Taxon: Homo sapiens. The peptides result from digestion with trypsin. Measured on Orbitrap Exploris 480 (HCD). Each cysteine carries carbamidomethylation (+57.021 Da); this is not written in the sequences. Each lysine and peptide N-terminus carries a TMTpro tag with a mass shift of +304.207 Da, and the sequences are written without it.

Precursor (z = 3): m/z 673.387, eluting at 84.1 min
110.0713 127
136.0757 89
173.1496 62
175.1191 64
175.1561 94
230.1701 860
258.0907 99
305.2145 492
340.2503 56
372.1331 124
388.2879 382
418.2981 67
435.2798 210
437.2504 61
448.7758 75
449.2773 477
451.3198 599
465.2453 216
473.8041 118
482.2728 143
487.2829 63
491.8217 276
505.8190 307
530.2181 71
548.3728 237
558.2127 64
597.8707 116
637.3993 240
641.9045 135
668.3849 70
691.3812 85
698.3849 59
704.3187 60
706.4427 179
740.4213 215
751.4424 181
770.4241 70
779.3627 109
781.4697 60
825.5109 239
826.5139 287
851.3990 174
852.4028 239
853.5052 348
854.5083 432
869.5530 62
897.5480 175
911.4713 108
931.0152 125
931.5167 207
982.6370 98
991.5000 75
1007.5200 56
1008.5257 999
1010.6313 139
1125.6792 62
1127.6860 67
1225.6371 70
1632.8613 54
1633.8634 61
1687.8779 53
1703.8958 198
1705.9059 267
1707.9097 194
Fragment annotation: y1+ at 451.3198, y2+ at 637.3993, y3+ at 751.4424, y4+ at 911.4713, y5+ at 1008.5257, b1+ at 465.2453, b2+ at 897.5480, b2++ at 449.2773, b3+ at 1010.6313, b3++ at 505.8190, b6++ at 691.3812, y5-NH3+ at 991.5000, a1+ at 437.2504, a2+ at 869.5530, a3+ at 982.6370, internal PCN at 372.1331, internal PCNW at 558.2127, tag ion at 305.2145
First choice: CKIPCNWK
Assignment confidence: confident
PTMs: only the fixed ones
Chemical formula: C72[13C]21H151N17[15N]6O21S2
Precursor neutral mass: 2017.139 Da
Order not shown by the fragments: none